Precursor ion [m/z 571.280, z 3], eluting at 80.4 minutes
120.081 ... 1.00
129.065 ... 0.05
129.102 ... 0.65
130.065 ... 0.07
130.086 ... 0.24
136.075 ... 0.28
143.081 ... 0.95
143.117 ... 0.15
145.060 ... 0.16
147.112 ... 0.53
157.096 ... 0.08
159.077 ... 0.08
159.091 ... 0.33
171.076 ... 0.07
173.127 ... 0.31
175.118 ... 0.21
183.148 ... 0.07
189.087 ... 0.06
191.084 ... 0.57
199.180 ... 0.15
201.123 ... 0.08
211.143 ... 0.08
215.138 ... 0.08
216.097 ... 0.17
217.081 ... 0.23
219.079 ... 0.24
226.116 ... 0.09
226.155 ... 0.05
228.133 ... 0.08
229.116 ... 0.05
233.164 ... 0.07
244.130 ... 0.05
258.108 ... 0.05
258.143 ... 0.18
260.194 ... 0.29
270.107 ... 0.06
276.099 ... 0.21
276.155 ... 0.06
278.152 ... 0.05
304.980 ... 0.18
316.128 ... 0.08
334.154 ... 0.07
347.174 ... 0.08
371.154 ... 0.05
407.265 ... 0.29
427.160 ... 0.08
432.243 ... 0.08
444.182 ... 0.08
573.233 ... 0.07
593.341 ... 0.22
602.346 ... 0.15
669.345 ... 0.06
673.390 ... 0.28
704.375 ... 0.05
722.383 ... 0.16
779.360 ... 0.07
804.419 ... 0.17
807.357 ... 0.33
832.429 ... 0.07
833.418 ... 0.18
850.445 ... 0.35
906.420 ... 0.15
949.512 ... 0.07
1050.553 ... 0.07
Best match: SMGVSEATVQEWFLK
Conf.: 0.99
Elemental formula: C77H118N18O24S; Calculated monoisotopic mass: 1710.8287 Da; Neutral mass: 1710.818 Da; Stretches of unproven order: S1-M2, S5-A7
Peak labels:
ion	m/z
F immonium	120.081
y1-H2O	129.102
y1-NH3	130.086
y1	147.112
int. GV	157.096
W immonium	159.091
int. TV-CO	173.127
int. SE-CO	189.087
a2	191.084
int. TV	201.123
int. SE	217.081
b2	219.079
int. GVS-H2O	226.116
int. VQ	228.133
int. GVS	244.130
int. QE	258.108
y2	260.194
b3	276.099
int. EW	316.128
int. WF	334.154
y3	407.265
b5-H2O	444.182
b6-H2O	573.233
y4	593.341
y11++	669.345
y5-H2O	704.375
y5	722.383
y6-H2O	832.429
y6-NH3	833.418
y6	850.445
y7	949.512
y8	1050.553

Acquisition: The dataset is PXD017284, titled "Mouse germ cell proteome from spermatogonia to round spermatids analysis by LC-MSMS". The sample was sourced from Mus musculus. Recorded for this sample: material: male germ cells; fraction: fraction 3. Peptides were generated by digestion with trypsin. The peptide ions were fragmented by HCD; the mass spectrometer was Q Exactive HF.